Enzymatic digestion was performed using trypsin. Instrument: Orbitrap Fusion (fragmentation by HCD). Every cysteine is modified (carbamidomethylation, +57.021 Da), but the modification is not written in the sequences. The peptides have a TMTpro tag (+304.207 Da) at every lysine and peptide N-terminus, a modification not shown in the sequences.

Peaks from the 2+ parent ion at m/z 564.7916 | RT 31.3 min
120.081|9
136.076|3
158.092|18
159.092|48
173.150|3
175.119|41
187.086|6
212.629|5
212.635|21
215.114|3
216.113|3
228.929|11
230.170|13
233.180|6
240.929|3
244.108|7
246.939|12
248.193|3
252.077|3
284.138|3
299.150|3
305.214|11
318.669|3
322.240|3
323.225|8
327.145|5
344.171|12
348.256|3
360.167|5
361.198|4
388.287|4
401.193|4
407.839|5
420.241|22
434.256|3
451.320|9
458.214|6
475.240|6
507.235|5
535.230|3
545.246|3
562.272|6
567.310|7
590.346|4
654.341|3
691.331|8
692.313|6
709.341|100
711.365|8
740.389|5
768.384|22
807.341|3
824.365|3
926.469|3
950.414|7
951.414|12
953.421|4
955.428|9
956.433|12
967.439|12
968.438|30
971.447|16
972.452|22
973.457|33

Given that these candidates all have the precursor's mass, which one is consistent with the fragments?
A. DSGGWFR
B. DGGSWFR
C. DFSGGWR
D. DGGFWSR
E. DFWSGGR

C, peptide DFSGGWR. Matches (b and y ions) = 3 for A, 3 for B, 10 for C, 3 for D and 5 for E.

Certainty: 0.99
Explained peaks:
120.081 immonium F
158.092 y1-NH3
159.092 immonium W
175.119 y1
216.113 int GW-CO
244.108 int GW
305.214 whole tag
344.171 y2-NH3
361.198 y2
401.193 y3-NH3
420.241 b1
458.214 y4-NH3
475.240 y4
545.246 y5-NH3
562.272 y5
567.310 b2
654.341 b3
691.331 y6-H2O
692.313 y6-NH3
709.341 y6
711.365 b4
740.389 a5
768.384 b5